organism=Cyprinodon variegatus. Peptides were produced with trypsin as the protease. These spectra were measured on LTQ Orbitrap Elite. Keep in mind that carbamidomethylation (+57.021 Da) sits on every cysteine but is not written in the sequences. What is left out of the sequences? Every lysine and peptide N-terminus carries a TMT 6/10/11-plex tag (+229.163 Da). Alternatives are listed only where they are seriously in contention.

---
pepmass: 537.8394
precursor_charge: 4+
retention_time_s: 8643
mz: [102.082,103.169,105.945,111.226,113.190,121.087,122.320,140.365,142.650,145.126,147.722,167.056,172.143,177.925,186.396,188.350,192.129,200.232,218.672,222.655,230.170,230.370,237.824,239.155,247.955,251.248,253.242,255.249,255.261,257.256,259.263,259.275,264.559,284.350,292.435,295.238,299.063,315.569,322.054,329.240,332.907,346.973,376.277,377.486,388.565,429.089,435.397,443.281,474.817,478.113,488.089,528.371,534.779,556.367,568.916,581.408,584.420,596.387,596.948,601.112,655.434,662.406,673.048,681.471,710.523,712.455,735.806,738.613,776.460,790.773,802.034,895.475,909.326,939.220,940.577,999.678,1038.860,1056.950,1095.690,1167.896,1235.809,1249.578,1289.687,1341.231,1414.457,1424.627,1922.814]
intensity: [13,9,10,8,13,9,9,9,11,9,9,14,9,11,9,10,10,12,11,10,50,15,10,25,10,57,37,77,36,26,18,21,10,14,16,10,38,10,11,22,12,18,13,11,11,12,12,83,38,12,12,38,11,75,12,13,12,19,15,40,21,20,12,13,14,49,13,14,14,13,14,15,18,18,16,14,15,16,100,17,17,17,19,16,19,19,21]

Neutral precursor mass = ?
2147.328 Da. Working: subtract the proton mass 1.00728 from the m/z, then multiply by 4.

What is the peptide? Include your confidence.
VNLVGIDIFTNKK
Match confidence: 0.99
Not ruled out: nothing close

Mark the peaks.
230.170: cleaved tag
329.240: b_1
376.277: y_1
443.281: b_2
474.817: y_4++
528.371: a_3
556.367: b_3
596.387: y_6-NH3++
655.434: b_4
662.406: y_7++
712.455: b_5
940.577: b_7
1095.690: y_5

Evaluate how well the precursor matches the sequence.
The theoretical m/z is 537.8394, which gives an error of -0.1 ppm.

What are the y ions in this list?
y1, y4, y5 and y7.

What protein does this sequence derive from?
Eukaryotic translation initiation factor 5A (A0A3Q2D3X4), residues 57 to 69.